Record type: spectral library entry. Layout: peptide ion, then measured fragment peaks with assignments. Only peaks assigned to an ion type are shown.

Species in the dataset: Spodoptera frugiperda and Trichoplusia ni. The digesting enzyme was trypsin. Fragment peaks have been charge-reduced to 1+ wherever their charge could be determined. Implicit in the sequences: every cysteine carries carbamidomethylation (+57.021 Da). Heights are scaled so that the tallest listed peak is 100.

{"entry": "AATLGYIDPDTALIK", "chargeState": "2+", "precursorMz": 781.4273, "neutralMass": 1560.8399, "Mz": [115.0869, 129.1024, 130.0865, 136.0759, 143.0817, 147.1129, 155.0816, 171.1130, 173.0924, 185.1288, 187.1443, 193.0974, 197.1285, 213.0870, 215.1394, 221.0922, 226.1187, 244.1293, 260.1969, 268.1652, 272.1602, 286.1758, 296.1243, 314.1348, 334.1761, 339.2042, 373.2811, 385.1718, 396.2249, 414.2361, 444.3189, 498.2567, 545.3663, 559.2901, 611.3426, 757.4459, 872.4724, 985.5580, 1148.6233, 1205.6436], "i": [12, 15, 10, 46, 22, 20, 7, 8, 9, 7, 35, 9, 10, 8, 19, 7, 71, 66, 13, 10, 13, 10, 8, 15, 14, 15, 12, 20, 13, 7, 11, 34, 23, 12, 14, 100, 30, 21, 12, 34], "ion": ["a2", "y1-H2O", "y1-NH3", "imm(Y)", "b2", "y1", "int. AT-H2O", "int. LG", "int. AT", "int. AL", "int. TL-CO", "int. GY-CO", "int. TL-H2O", "int. DP", "int. TL", "int. GY", "b3-H2O", "b3", "y2", "int. ATL-H2O", "int. TLG", "int. ATL", "int. PDT-H2O", "int. PDT", "int. LGY", "b4-H2O", "y3", "int. PDTA", "b5-H2O", "b5", "y4", "int. PDTAL", "y5", "b6-H2O", "int. PDTALI", "y7", "y8", "y9", "y10", "y11"]}
Match probability: 99%

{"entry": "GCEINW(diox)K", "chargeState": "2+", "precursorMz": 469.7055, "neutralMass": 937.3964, "Mz": [129.1023, 130.0864, 133.0431, 147.1127, 190.0644, 215.1391, 218.0594, 225.1231, 228.1339, 243.1331, 262.0855, 290.0794, 305.1241, 333.1192, 347.1021, 348.1551, 365.1814, 446.2031, 462.1978, 479.2245, 592.3090, 703.3389, 721.3512], "i": [51, 33, 13, 43, 39, 17, 71, 10, 9, 7, 9, 11, 6, 25, 14, 68, 58, 6, 35, 100, 58, 42, 57], "ion": ["y1-H2O", "y1-NH3", "imm(C(cam))", "y1", "a2", "int. EI-CO", "b2", "int. EI-H2O", "int. IN", "int. EI", "int. CE-CO", "int. CE", "int. NW(diox)-CO", "int. NW(diox)", "b3", "y2-NH3", "y2", "int. INW(diox)", "y3-NH3", "y3", "y4", "y5-H2O", "y5"]}
Match probability: 90%